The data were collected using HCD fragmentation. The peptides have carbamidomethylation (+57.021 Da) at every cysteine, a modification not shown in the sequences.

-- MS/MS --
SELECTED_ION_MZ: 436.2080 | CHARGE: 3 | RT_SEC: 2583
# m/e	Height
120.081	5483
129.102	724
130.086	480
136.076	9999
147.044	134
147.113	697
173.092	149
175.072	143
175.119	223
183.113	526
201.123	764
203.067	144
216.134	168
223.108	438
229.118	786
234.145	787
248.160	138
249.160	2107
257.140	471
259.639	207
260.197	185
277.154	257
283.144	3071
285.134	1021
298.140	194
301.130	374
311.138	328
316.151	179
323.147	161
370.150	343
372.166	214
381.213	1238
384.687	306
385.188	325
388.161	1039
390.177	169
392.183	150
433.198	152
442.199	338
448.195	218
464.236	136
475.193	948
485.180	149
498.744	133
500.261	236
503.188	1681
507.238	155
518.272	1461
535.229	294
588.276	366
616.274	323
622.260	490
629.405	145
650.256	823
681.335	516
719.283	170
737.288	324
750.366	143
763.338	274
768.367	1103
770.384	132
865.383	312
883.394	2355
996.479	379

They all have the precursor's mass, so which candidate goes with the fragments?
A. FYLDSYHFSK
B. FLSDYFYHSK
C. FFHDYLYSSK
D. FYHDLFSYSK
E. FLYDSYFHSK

The answer is FYLDSYHFSK, option A.

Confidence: very strong, 99%
Assignments:
ion	m/z
imm. Y	136.076
imm. F	120.081
a2	283.144
y7	883.394
int(YL-CO)	249.160
int(DSYH)	503.188
y4	518.272
y3	381.213
y6	768.367
int(SYH)	388.161
int(HF)	285.134
y2	234.145
int(LD)	229.118
int(LD-CO)	201.123
y1-H2O	129.102
y1	147.113
y5	681.335
y1-NH3	130.086
int(HF-CO)	257.140
y8	996.479
int(YH)	301.130
int(SYH-H2O)	370.150
y7^2+	442.199
b2	311.138
y7-H2O	865.383
y6^2+	384.687
int(SYHF)	535.229
int(YL)	277.154
y4-H2O	500.261
int(YHF)	448.195
int(HFS)	372.166
y4^2+	259.639
int(LDS-H2O)	298.140
int(LDS)	316.151
y2-H2O	216.134
y7-H2O^2+	433.198
int(YLD)	392.183
int(DS)	203.067
int(DS-CO)	175.072
y8^2+	498.744